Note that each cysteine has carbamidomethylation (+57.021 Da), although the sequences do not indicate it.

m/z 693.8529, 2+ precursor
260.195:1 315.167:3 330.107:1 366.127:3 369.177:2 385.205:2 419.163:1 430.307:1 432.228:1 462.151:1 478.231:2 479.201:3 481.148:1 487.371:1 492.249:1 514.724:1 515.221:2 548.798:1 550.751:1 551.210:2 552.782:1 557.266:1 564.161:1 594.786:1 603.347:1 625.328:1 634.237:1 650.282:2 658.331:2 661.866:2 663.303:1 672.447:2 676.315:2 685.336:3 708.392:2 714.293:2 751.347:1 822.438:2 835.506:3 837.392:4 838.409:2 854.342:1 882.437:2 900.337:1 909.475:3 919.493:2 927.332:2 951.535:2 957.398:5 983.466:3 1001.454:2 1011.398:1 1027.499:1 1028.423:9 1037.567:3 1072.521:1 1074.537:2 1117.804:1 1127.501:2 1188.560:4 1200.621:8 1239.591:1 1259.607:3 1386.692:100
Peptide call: ADYSDYNAVIKK (0.90)
Chemical formula: C62H95N15O21; Calculated monoisotopic mass: 1385.6827 Da; Precursor error: +6.2 ppm; Cleavages seen: 6 of 11; Protein match: Uncharacterized protein (BKM63_12615, A0A1J7BRP7); Residues: 149-160; Protein's organism: Flavobacterium johnsoniae; Order not fixed by the main ion series: S4-D5, N7-A8, V9-K12
Explained peaks: {"419.163": "b4-H2O+", "658.331": "y11++", "672.447": "y6+", "685.336": "precursor-NH3++", "835.506": "y7+", "900.337": "b8+", "1037.567": "y9+", "1200.621": "y10+", "1386.692": "precursor+"}

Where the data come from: Organism(s): Flavobacterium johnsoniae. The sample was digested using trypsin. Analysis was carried out on timsTOF Pro.